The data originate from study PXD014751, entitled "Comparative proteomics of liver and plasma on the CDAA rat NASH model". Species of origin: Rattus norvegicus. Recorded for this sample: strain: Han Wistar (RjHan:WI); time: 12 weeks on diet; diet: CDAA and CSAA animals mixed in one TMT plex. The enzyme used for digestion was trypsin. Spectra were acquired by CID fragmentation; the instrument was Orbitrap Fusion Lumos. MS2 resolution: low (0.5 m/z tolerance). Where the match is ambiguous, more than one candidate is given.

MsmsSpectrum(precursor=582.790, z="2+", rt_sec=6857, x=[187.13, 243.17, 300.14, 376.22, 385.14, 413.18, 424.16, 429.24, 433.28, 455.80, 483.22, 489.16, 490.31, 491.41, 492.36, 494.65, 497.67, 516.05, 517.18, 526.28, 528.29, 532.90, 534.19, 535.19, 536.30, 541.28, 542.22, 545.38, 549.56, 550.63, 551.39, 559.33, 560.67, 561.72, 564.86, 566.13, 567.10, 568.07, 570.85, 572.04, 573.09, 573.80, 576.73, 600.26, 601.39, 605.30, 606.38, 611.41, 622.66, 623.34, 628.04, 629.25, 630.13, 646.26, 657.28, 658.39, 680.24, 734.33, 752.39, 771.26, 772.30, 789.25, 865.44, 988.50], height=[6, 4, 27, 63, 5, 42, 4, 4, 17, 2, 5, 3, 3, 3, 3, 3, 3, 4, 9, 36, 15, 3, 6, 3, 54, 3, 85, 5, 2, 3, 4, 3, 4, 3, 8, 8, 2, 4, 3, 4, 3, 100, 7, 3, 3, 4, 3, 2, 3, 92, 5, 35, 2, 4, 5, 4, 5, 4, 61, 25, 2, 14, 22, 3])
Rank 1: [Acetyl]-AGELESC[Carbamidomethyl]K[TMT6plex] 99%
Chemical formula: C45[13C]4H82N11[15N]O18S
Calculated monoisotopic mass: 1163.5695 Da
Explained intensity: 79%
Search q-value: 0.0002
Protein: COMM domain-containing protein 1 (Commd1, A0ABK0LU39)
Protein's organism: Rattus norvegicus
Neutral mass: 1163.565 Da
Marked peaks:
300.14: b3
376.22: y1
385.14: a4
413.18: b4
433.28: y5(2+)
517.18: y7-H2O(2+)
526.28: y7(2+)
536.30: y2
542.22: b5
573.80: parent-H2O(2+)
605.30: y3-H2O
623.34: y3
629.25: b6
630.13: b6+i
734.33: y4-H2O
752.39: y4
771.26: b7-H2O
772.30: b7-H2O+i
789.25: b7
865.44: y5